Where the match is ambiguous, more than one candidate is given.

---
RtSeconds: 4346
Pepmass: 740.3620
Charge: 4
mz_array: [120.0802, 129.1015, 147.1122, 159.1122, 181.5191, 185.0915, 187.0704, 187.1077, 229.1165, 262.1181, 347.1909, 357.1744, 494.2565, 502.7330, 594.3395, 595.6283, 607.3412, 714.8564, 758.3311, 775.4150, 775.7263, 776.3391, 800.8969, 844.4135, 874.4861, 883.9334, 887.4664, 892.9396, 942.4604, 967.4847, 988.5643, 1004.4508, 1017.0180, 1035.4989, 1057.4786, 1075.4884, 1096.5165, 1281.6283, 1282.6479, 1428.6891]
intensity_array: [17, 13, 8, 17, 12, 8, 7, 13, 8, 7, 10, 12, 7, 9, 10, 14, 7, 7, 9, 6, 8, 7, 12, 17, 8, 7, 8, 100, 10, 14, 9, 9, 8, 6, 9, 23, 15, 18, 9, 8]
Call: EGKETGSSLDAVPSTAFGKEDSSALFAEK
Probability correct: 0.99
Molecular formula: C127H200N32O49; Theoretical neutral mass: 2957.4142 Da; Precursor error: +1.6 ppm; Bonds covered: 16 of 28; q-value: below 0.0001; Source protein: Uncharacterized protein (TGME49_219710, S8FZD4); Residues: 1206-1234; Taxon: Toxoplasma gondii; Measured neutral mass: 2957.419 Da
Fragment annotation: imm F (120.0802), y1-H2O (129.1015), y1 (147.1122), PS internal (185.0915), b2 (187.0704), LD internal (229.1165), y3 (347.1909), PSTA internal (357.1744), y4 (494.2565), b10++ (502.7330), y17+++ (595.6283), y5 (607.3412), y13++ (714.8564), b8-H2O (758.3311), b8 (776.3391), y15++ (800.8969), y16++ (844.4135), y17-H2O++ (883.9334), y17++ (892.9396), y18++ (942.4604), y9 (967.4847), b10 (1004.4508), y20++ (1035.4989), b11-H2O (1057.4786), b11 (1075.4884), y10 (1096.5165), y12 (1281.6283), y13 (1428.6891)

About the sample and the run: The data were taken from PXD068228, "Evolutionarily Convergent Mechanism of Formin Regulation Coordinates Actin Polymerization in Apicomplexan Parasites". The sample analysed here came from Toxoplasma gondii ME49. The sample: strain: ME49; extract: in-gel tryptic digest. Proteins were subjected to digestion with trypsin. Mass spectrometer: Orbitrap Eclipse.